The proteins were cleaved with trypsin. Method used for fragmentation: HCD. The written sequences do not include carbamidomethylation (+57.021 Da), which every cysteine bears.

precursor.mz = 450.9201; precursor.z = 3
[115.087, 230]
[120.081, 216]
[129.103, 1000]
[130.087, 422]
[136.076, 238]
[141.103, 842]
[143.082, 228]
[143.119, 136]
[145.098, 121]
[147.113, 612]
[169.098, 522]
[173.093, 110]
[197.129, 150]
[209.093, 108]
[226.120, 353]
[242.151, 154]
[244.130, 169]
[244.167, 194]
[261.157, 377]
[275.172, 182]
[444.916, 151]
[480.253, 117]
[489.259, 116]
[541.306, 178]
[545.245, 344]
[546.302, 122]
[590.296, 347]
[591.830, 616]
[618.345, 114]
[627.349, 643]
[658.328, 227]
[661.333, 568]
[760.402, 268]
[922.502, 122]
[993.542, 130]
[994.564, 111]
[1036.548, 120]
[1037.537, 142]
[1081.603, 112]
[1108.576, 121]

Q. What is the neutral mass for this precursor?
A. First m/z − 1.00728, then × 3: 1349.738 Da.

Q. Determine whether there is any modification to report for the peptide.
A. No modification to report.

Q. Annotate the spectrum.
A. y1-H2O (129.10), a2 (141.10), y11(2+) (627.35), y10(2+) (591.83), y1 (147.11), b2 (169.10), y1-NH3 (130.09), y2 (261.16), imm(Y) (136.08), y9(2+) (541.31), y2-NH3 (244.13), a3 (242.15), precursor-H2O(3+) (444.92), internal-AT-CO (145.10), b9-H2O(2+) (480.25), b9(2+) (489.26), y11-H2O(2+) (618.35), y9 (1081.60), y8 (994.56), internal-AT (173.09)

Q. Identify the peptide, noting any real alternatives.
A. PATSYVRTTINK - near certain, 99%

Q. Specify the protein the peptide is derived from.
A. Large ribosomal subunit protein eL28 (RPL28, P46779), residues 73 to 84.

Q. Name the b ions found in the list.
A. b2 and b9.

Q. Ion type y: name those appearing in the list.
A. y1, y2, y8, y9, y10 and y11.